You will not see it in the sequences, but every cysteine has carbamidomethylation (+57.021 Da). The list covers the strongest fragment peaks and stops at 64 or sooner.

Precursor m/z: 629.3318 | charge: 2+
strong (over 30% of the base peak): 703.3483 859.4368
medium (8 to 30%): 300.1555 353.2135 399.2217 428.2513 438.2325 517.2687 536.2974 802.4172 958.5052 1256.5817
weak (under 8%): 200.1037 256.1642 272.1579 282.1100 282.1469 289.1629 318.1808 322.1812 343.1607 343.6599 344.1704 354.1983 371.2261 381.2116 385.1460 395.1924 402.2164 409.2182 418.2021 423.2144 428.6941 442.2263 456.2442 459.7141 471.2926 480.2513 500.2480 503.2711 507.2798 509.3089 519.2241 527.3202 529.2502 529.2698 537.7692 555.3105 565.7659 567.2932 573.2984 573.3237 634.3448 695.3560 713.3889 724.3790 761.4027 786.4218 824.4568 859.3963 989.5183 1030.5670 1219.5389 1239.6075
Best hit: EGLVGVWVENR 99%
Molecular formula: C56H88N16O17
Monoisotopic mass: 1256.6513 Da
Matched intensity: 72%
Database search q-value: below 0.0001
Neutral mass: 1256.649 Da
Order not fixed by the main ion series: E1-G2, N10-R11
Annotated peaks: 256.1642 -> internal VGV; 272.1579 -> a3; 282.1469 -> b3-H2O; 289.1629 -> y2; 300.1555 -> b3; 343.1607 -> internal VEN; 371.2261 -> a4; 381.2116 -> b4-H2O; 399.2217 -> b4; 418.2021 -> y3; 428.2513 -> a5; 438.2325 -> b5-H2O; 456.2442 -> b5; 500.2480 -> y4-NH3; 517.2687 -> y4; 536.2974 -> y9^2; 555.3105 -> b6; 703.3483 -> y5; 802.4172 -> y6; 859.4368 -> y7; 958.5052 -> y8

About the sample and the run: Material from Akkermansia muciniphila ATCC BAA-835 was analysed. The sample: strain: ATCC BAA-835; treatment: monoculture; medium: BHI base medium; material: cell pellet; time: 24 h. The peptides come from proteins digested with trypsin. Data acquired on timsTOF Pro.